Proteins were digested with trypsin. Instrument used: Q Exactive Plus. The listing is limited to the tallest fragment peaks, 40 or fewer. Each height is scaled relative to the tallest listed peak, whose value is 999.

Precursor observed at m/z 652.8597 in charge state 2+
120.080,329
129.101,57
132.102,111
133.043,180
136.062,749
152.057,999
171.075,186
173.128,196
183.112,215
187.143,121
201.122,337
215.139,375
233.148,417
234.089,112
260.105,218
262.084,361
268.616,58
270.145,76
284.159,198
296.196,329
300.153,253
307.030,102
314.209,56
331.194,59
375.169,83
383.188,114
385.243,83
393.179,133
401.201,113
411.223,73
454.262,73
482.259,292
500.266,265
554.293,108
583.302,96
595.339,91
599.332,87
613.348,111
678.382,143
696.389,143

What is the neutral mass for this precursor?
Multiplying (m/z − 1.00728) by 2 gives a neutral mass of 1303.705 Da.

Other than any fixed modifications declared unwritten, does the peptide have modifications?
Yes, the peptide is modified: carbamidomethylation on C10.

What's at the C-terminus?
Leucine or isoleucine, symbol L/I.

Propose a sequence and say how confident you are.
1. VTLADITVVC[+57.0215]TL - 0.99

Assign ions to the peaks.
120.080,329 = ?
129.101,57 = ?
132.102,111 = y1
133.043,180 = immonium C(cam)
136.062,749 = ?
152.057,999 = ?
171.075,186 = ?
173.128,196 = a2
183.112,215 = b2-H2O
187.143,121 = ?
201.122,337 = b2
215.139,375 = y2-H2O
233.148,417 = y2
234.089,112 = ?
260.105,218 = ?
262.084,361 = ?
268.616,58 = ?
270.145,76 = ?
284.159,198 = ?
296.196,329 = b3-H2O
300.153,253 = int LAD
307.030,102 = ?
314.209,56 = b3
331.194,59 = ?
375.169,83 = y3-H2O
383.188,114 = ?
385.243,83 = b4
393.179,133 = y3
401.201,113 = int TLAD
411.223,73 = ?
454.262,73 = ?
482.259,292 = b5-H2O
500.266,265 = b5
554.293,108 = ?
583.302,96 = ?
595.339,91 = b6-H2O
599.332,87 = ?
613.348,111 = b6
678.382,143 = ?
696.389,143 = b7-H2O